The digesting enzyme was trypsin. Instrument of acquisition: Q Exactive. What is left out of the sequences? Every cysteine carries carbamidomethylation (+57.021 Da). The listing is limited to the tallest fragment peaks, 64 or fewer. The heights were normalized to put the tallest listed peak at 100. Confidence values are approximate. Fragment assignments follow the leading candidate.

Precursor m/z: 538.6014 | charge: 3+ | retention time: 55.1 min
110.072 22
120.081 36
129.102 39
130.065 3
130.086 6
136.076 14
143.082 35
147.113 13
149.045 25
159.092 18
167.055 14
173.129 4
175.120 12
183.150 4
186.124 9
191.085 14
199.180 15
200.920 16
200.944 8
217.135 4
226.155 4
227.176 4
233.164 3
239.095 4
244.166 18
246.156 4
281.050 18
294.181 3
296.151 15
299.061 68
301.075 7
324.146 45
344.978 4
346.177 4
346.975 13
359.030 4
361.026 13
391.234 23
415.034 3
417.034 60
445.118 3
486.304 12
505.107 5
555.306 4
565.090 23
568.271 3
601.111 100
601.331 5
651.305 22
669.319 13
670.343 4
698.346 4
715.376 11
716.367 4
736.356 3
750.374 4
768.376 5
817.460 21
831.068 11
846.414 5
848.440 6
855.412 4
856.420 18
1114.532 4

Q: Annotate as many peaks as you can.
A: 324.146 is b(2) | 129.102 is y(1)-18 | 120.081 is immonium F | 651.305 is b(5)-18 | 110.072 is immonium H | 159.092 is immonium W | 244.166 is y(2) | 296.151 is a(2) | 147.113 is y(1) | 669.319 is b(5) | 486.304 is y(5) | 715.376 is y(7) | 130.086 is y(1)-17 | 846.414 is y(8) | 601.331 is y(6) | 698.346 is y(7)-17 | 750.374 is b(6)-18 | 226.155 is y(2)-18 | 346.177 is PFT internal | 568.271 is b(4)

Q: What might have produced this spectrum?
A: HWPFTVMNDGGKPK (confidence 0.99)

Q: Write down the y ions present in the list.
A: y1, y2, y5, y6, y7 and y8.

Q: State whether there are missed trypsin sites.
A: The peptide contains none.

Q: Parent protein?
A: Heat shock 70 kDa protein cognate 4 (410620, A0A7M6UVC2), residues 89 to 102.